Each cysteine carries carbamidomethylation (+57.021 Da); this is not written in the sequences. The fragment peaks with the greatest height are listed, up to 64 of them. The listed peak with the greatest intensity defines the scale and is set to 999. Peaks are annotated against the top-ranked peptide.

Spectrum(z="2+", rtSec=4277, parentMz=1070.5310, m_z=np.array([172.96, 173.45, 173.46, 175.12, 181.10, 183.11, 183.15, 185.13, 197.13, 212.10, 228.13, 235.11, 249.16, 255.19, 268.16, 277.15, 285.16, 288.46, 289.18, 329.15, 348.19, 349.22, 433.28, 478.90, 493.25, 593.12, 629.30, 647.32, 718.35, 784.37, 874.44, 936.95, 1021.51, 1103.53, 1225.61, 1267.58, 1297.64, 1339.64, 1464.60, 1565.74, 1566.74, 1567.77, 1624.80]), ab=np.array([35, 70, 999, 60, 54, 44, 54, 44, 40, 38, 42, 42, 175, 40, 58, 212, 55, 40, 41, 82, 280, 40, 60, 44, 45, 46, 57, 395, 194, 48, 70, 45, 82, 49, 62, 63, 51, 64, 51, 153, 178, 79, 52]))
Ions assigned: {"y6": 647.32, "b3": 348.19, "b2": 277.15, "y7": 718.35, "y15 13C": 1566.74, "a2": 249.16, "y15": 1565.74, "y10": 1021.51, "y9": 874.44, "y13": 1339.64, "y12": 1225.61, "internal-VAP": 268.16, "y6-H2O": 629.30, "internal-AI": 185.13, "internal-IN": 228.13, "internal-YA": 235.11, "internal-NP": 212.10}
Top candidate: LYAINPENGFFGVAPGTNMK, 0.99
PTMs: none | Formula: C98H146N24O28S | Theoretical neutral mass: 2139.0459 Da | Mass error: +0.7 ppm | Explained intensity: 48% | Backbone bonds with an ion: 9 of 19 | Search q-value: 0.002 | Neutral mass: 2139.047 Da | Order not fixed by the main ion series: L1-Y2, I4-N5, P6-E7, G9-F10, G12-V13, P15-K20

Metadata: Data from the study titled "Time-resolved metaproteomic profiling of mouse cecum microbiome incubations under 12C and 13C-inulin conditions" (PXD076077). Protease: trypsin. The peptide ions were fragmented by HCD; the mass spectrometer was Orbitrap Fusion.